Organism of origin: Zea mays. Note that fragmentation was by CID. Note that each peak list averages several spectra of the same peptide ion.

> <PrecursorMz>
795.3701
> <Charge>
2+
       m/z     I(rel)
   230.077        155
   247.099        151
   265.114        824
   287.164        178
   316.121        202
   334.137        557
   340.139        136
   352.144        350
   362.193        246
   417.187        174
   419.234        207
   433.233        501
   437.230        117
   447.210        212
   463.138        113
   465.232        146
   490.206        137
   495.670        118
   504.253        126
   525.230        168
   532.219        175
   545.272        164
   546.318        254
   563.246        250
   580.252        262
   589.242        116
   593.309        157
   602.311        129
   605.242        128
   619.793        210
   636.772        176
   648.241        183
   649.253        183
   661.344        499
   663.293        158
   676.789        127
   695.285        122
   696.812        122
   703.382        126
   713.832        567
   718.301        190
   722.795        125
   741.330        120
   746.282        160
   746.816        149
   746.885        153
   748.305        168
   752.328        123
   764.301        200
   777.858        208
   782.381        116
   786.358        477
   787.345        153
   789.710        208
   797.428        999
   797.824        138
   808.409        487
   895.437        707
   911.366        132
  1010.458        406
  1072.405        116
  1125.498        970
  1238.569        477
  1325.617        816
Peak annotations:
  247.099 b2-H2O
  265.114 b2
  334.137 b3-H2O
  352.144 b3
  362.193 y3
  417.187 int. TSLD
  433.233 y4
  437.230 a4
  447.210 b4-H2O
  465.232 b4
  546.318 y5
  563.246 y10++
  580.252 b5
  619.793 y11++
  661.344 y6
  663.293 y12++
  695.285 b6
  713.832 y13++
  764.301 b7-H2O
  786.358 precursor-H2O++
  808.409 y7
  895.437 y8
  911.366 b8-H2O
  1010.458 y9
  1125.498 y10
  1238.569 y11
  1325.617 y12
Likeliest peptide: YTSLDDSFDLASQK [0.99]
Modifications: none